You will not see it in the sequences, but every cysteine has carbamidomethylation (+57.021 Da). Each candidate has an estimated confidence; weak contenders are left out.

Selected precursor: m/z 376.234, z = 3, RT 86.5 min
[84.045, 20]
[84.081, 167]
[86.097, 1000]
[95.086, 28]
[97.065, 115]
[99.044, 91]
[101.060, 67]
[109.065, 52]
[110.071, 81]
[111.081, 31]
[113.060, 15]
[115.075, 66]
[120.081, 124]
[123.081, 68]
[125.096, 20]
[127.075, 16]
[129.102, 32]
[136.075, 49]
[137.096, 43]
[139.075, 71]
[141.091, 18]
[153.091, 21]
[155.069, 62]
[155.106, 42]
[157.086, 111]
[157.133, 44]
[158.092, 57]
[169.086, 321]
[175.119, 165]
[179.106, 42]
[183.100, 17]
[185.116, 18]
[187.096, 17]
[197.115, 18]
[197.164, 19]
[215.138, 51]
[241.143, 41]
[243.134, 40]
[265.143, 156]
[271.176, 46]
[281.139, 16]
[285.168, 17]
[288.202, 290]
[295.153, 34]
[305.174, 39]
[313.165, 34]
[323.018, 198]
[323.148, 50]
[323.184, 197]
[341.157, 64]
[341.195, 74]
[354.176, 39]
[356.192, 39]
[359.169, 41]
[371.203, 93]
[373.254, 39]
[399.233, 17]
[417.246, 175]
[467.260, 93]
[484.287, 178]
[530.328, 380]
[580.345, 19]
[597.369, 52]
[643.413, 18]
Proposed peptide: KQNLLLELR, 90%
Mods: none
Elemental formula: C50H91N15O14
Theoretical neutral mass: 1125.6870 Da
Bonds covered: 6 of 8
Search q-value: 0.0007
Protein match: BBSome complex member BBS2 (Bbs2, Q9CWF6)
Location: 345-353
Taxon: Mus musculus
Observed mass: 1125.680 Da
Residues the ladder does not order: K1-N3
Interpreted peaks: {"84.05": "immonium E-H2O", "84.08": "immonium K-NH3", "86.10": "immonium L/I", "120.08": "b2-H2O(2+)", "158.09": "y1-NH3", "175.12": "y1", "215.14": "internal LE-CO", "243.13": "internal LE", "271.18": "y2-NH3", "288.20": "y2", "354.18": "b3-NH3", "356.19": "internal QNL", "371.20": "b3", "399.23": "y3-H2O", "417.25": "y3", "467.26": "b4-NH3", "484.29": "b4", "530.33": "y4", "580.35": "b5-NH3", "597.37": "b5", "643.41": "y5"}

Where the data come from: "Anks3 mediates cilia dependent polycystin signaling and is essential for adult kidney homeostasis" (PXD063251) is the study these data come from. The biological material was derived from Mus musculus. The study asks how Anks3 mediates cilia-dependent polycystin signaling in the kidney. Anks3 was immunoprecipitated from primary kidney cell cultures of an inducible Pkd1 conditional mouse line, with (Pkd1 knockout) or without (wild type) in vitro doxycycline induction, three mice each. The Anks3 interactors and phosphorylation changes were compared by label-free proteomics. Anti-Anks3 immunoprecipitation with Protein G magnetic beads; SDS-PAGE, 75 kDa band excised, in-gel reduction, alkylation and trypsin digestion; nanoACQUITY C18 nanoLC, Orbitrap HCD MS/MS, label-free quantitation, triplicate injections. Sample details: strain: Pkd1 flox/flox; Pax8rtTA; TetOCre; material: primary kidney cell culture; extract: anti-Anks3 immunoprecipitate, 75 kDa gel band. The enzyme used for digestion was trypsin. Instrument | Q Exactive Plus.